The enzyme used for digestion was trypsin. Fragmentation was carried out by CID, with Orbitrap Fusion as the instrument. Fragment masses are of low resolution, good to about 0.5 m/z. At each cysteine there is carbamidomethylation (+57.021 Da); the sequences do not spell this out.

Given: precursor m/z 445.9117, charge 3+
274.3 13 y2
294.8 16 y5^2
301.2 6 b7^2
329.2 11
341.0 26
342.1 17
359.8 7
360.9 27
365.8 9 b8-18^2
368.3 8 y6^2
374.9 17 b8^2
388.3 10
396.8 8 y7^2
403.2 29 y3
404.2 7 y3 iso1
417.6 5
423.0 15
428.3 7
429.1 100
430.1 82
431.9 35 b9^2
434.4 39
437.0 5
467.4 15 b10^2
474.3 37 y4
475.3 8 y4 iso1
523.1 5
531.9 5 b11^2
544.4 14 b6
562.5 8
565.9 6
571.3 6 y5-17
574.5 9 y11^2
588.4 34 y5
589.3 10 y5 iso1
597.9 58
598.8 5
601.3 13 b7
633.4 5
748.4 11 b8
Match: STKGGIGFNAEVR, firm
Error: +14.2 ppm; Matched intensity: 41%; Bonds covered: 7 of 12; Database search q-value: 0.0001; Order not shown by the fragments: S1-T2, K3-I6, V12-R13